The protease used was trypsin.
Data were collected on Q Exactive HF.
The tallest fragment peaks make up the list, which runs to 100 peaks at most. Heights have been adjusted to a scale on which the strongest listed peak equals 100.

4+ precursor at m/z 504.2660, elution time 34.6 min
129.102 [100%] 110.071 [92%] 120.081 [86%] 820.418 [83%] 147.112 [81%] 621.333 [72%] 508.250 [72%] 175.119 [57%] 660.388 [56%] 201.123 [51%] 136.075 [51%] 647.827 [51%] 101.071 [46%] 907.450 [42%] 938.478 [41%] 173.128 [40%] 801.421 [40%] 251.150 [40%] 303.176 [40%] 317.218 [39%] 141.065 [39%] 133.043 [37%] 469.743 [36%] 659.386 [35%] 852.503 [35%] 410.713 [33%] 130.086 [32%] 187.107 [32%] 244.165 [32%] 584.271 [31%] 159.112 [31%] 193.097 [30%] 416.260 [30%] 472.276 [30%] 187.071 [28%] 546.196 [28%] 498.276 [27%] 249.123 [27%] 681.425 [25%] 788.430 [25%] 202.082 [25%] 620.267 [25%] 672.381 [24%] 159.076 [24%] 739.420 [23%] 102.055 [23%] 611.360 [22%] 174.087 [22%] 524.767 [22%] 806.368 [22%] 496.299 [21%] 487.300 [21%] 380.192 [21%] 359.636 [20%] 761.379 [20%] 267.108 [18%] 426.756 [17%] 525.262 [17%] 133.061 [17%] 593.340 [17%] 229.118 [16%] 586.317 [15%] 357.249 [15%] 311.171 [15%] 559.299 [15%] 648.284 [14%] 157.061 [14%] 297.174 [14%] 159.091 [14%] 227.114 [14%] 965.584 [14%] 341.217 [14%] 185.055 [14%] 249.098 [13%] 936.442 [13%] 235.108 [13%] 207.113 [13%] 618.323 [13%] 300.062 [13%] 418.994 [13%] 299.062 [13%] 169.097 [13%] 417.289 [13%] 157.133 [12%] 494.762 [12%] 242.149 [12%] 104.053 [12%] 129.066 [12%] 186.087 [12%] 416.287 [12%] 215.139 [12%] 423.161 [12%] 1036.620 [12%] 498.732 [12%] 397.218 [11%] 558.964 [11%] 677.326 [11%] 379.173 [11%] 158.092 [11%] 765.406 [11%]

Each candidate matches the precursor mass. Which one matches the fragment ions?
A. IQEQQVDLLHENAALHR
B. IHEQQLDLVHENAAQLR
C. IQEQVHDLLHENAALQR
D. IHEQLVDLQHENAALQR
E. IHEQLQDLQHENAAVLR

Best fit: D

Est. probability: 0.99
Peak annotations:
101.071,imm(Q)
102.055,imm(E)
110.071,imm(H)
158.092,y1-NH3
175.119,y1
251.150,b2
303.176,y2
311.171,b5++
341.217,int(QLV)
380.192,b3
416.260,y3
469.743,y8++
487.300,y4
508.250,b4
524.767,y9-H2O++
525.262,y9-NH3++
593.340,a5
621.333,b5
647.827,y11++
672.381,y6
801.421,y7
938.478,y8